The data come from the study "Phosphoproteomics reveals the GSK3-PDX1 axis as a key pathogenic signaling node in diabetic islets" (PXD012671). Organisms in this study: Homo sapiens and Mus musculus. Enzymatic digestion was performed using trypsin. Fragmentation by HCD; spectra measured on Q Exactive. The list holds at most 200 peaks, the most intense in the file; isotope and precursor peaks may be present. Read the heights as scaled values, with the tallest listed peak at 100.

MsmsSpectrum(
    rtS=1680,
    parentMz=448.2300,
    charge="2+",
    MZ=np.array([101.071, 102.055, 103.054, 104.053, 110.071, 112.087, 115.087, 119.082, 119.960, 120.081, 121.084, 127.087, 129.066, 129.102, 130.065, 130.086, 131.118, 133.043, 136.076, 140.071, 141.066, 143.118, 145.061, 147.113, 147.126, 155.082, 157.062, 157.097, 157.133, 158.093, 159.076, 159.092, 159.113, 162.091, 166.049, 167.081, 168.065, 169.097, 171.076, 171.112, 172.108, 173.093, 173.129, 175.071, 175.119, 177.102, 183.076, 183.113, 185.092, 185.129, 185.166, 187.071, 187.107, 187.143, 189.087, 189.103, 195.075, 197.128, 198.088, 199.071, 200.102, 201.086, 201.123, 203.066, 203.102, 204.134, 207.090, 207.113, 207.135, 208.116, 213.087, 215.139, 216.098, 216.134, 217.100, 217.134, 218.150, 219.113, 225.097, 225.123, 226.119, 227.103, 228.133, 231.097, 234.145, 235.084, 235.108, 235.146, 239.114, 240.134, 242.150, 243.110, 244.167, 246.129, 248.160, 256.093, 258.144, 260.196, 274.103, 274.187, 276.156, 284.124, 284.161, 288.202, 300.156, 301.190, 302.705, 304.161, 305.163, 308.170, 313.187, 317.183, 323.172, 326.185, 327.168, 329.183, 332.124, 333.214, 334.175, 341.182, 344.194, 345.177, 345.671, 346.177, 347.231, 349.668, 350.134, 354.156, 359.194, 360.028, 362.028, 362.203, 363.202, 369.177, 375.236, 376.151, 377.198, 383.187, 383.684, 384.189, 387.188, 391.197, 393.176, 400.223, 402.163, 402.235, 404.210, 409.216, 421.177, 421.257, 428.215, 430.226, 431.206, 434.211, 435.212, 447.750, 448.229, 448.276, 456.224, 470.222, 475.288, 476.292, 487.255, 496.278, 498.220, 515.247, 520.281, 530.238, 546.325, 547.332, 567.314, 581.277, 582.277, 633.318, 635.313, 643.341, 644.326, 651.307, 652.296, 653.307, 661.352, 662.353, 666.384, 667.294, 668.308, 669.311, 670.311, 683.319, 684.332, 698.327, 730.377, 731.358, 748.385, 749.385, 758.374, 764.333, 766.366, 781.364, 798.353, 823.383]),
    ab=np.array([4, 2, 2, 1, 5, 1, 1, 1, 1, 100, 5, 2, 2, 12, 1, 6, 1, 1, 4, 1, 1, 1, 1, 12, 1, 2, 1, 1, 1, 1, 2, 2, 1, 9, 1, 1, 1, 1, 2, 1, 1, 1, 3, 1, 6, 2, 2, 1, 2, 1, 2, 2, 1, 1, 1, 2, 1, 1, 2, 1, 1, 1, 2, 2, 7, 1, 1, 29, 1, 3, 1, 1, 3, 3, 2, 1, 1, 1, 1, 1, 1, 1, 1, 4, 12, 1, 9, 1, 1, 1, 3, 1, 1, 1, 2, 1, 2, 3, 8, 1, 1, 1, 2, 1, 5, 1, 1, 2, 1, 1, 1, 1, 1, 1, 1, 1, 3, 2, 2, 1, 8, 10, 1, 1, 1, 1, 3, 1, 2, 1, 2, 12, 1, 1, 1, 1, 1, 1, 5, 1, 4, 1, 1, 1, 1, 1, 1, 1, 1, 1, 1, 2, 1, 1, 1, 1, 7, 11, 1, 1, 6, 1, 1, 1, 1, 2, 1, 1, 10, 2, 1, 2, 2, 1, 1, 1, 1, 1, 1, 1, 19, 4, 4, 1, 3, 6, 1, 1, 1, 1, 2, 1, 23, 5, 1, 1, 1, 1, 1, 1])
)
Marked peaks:
147.113	y1
234.145	y2
362.203	y3
475.288	y4
546.325	y5
661.352	y6
748.385	y7
235.108	b2
350.134	b3
421.177	b4
129.102	y1-H2O
130.086	y1-NH3
216.134	y2-H2O
344.194	y3-H2O
345.177	y3-NH3
643.341	y6-H2O
644.326	y6-NH3
730.377	y7-H2O
731.358	y7-NH3
332.124	b3-H2O
207.113	a2
393.176	a4
448.229	precursor^2+
157.133	internal AI-CO
159.076	internal DA-CO
175.071	internal SD-CO
185.129	internal AI
187.071	internal DA
198.088	internal QS-H2O
203.066	internal SD
216.098	internal QS
242.150	internal IQ
256.093	internal SDA-H2O
274.103	internal SDA
300.156	internal DAI
313.187	internal AIQ
329.183	internal IQS
387.188	internal SDAI
428.215	internal DAIQ
101.071	imm Q
120.081	imm F
121.084	imm F M+1
208.116	a2 M+1
235.146	y2 M+1
346.177	y3-NH3 M+1
476.292	y4 M+1
547.332	y5 M+1
662.353	y6 M+1
749.385	y7 M+1
Sequence: FSDAIQSK
Probability: 0.99
Modified residues: none
Theoretical neutral mass: 894.4447 Da
Precursor error: +0.8 ppm
Share of listed intensity explained: 62%
Backbone bonds with an ion: 7 of 7
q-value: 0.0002
Measured neutral mass: 894.445 Da